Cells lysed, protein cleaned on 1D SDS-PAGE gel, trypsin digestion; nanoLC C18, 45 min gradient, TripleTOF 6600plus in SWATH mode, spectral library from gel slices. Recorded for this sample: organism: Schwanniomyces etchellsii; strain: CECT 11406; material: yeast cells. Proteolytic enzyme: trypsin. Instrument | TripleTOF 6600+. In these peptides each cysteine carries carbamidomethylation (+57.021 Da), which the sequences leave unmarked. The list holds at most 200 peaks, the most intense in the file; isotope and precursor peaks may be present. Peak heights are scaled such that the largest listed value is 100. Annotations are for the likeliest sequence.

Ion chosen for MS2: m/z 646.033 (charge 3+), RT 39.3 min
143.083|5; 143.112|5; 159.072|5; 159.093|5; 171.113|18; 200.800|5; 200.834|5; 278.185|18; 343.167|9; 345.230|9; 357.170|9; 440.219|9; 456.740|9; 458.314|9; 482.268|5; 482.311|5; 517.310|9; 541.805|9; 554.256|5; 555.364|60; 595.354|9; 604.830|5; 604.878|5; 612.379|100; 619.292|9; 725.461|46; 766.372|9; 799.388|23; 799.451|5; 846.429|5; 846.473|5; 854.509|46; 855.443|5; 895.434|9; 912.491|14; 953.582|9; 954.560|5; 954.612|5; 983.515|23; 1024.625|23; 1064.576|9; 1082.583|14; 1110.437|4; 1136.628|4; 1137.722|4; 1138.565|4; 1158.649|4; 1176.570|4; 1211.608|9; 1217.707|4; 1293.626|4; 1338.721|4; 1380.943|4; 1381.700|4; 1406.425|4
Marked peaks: {"345.230": "y3 +GIR", "458.314": "y4 +L", "555.364": "y5 +P", "278.185": "y5^2", "612.379": "y6 +G", "725.461": "y7 +L", "854.509": "y8 +E", "953.582": "y9 +V", "1024.625": "y10 +A", "1137.722": "y11 +L", "604.878": "y12^2 +A", "343.167": "b4", "799.388": "b9", "912.491": "b10 +L", "983.515": "b11 +A", "1082.583": "b12 +V", "1211.608": "b13 +E", "595.354": "y6-NH3", "846.473": "y17-NH3^2", "1064.576": "b12-H2O", "171.113": "internal AV"}
First choice: AGVDALSNALAVELGPLGIR
Confidence: 0.98
PTMs: none; Share of listed intensity explained: 71%; Neutral mass: 1935.077 Da; Order not fixed by the main ion series: A1-D4, A5-N8, G18-R20